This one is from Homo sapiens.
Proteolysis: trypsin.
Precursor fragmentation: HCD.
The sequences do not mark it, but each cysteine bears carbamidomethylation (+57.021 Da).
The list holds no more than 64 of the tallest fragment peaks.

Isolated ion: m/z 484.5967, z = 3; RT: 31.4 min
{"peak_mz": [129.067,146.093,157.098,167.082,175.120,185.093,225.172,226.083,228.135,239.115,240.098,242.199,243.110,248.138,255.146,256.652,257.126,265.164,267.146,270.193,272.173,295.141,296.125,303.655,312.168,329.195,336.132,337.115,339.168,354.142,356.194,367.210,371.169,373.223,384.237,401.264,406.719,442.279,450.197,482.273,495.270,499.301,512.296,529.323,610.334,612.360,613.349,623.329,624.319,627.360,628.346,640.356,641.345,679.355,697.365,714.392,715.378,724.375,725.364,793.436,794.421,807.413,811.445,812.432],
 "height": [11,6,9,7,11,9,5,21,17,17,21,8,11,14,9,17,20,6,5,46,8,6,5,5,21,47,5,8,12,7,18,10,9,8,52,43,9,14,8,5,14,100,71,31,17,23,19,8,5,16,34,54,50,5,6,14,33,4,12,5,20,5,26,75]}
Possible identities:
1. RLNQQPSQ(deam)GLGPR - likely
2. RLNQQ(deam)PSQGLGPR - long shot
Organism: Homo sapiens
Explained peaks for the first candidate: 157.098 is internal-PS-CO, 167.082 is internal-PS-H2O, 175.120 is y(1), 185.093 is internal-PS, 228.135 is internal-LN, 242.199 is a(2), 243.110 is internal-NQ, 248.138 is b(4)-NH3++, 255.146 is y(2)-NH3, 256.652 is b(4)++, 257.126 is internal-QQ, 270.193 is b(2), 272.173 is y(2), 312.168 is y(3)-NH3, 329.195 is y(3), 356.194 is internal-LNQ, 367.210 is b(3)-NH3, 371.169 is internal-NQQ, 384.237 is b(3), 406.719 is y(8)++, 442.279 is y(4), 482.273 is y(5)-NH3, 495.270 is b(4)-NH3, 499.301 is y(5), 512.296 is b(4), 612.360 is a(5), 623.329 is b(5)-NH3, 628.346 is y(6), 640.356 is b(5), 697.365 is y(7)-H2O, 715.378 is y(7), 794.421 is y(8)-H2O, 807.413 is b(7)-NH3, 812.432 is y(8)